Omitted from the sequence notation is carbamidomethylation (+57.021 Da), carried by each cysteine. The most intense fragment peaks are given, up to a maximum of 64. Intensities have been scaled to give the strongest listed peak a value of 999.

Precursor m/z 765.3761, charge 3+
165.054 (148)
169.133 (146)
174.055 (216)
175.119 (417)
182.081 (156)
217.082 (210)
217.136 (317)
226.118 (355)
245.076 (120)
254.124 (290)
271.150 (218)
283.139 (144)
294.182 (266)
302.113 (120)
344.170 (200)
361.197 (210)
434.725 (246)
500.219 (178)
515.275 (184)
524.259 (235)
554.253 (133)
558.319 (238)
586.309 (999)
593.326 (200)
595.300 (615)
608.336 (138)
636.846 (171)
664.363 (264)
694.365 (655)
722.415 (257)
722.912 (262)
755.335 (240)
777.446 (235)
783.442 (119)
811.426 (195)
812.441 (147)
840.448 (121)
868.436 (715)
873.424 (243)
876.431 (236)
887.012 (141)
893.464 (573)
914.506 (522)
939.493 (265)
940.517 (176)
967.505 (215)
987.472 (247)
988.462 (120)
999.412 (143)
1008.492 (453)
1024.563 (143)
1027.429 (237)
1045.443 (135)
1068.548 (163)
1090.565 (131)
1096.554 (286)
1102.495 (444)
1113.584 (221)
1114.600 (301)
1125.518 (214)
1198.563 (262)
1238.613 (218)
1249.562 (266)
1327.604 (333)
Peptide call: NRPFAPQGVEW(kyn)DQAVAYWR (good)
Mods: oxidation to kynurenine on W11
Precursor mass error: +1.6 ppm
Explained intensity: 49%
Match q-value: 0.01
Stretches of unproven order: N1-R2, P3-F4, P6-Q7, Q13-A14
Labelled peaks:
165.054 (148) <n/a>
169.133 (146) <n/a>
174.055 (216) <n/a>
175.119 (417) <y(1)+>
182.081 (156) <n/a>
217.082 (210) <n/a>
217.136 (317) <n/a>
226.118 (355) <internal PQ>
245.076 (120) <n/a>
254.124 (290) <b(2)-NH3+>
271.150 (218) <b(2)+>
283.139 (144) <internal PQG>
294.182 (266) <n/a>
302.113 (120) <n/a>
344.170 (200) <y(2)-NH3+>
361.197 (210) <y(2)+>
434.725 (246) <b(8)++>
500.219 (178) <n/a>
515.275 (184) <b(4)+>
524.259 (235) <y(3)+>
554.253 (133) <n/a>
558.319 (238) <n/a>
586.309 (999) <b(5)+>
593.326 (200) <n/a>
595.300 (615) <y(4)+>
608.336 (138) <n/a>
636.846 (171) <n/a>
664.363 (264) <n/a>
694.365 (655) <y(5)+>
722.415 (257) <n/a>
722.912 (262) <n/a>
755.335 (240) <n/a>
777.446 (235) <n/a>
783.442 (119) <n/a>
811.426 (195) <b(7)+>
812.441 (147) <n/a>
840.448 (121) <a(8)+>
868.436 (715) <b(8)+>
873.424 (243) <n/a>
876.431 (236) <y(7)-NH3+>
887.012 (141) <n/a>
893.464 (573) <y(7)+>
914.506 (522) <n/a>
939.493 (265) <n/a>
940.517 (176) <n/a>
967.505 (215) <b(9)+>
987.472 (247) <n/a>
988.462 (120) <n/a>
999.412 (143) <n/a>
1008.492 (453) <y(8)+>
1024.563 (143) <n/a>
1027.429 (237) <n/a>
1045.443 (135) <n/a>
1068.548 (163) <n/a>
1090.565 (131) <n/a>
1096.554 (286) <b(10)+>
1102.495 (444) <n/a>
1113.584 (221) <n/a>
1114.600 (301) <n/a>
1125.518 (214) <n/a>
1198.563 (262) <y(9)+>
1238.613 (218) <n/a>
1249.562 (266) <n/a>
1327.604 (333) <y(10)+>

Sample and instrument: The sample was obtained from Cupriavidus metallidurans CH34. Conditions of this sample: medium: Tris-buffered mineral salt medium with sodium gluconate. The proteins were cleaved with trypsin. Precursors were fragmented using HCD; instrument: Orbitrap Exploris 480.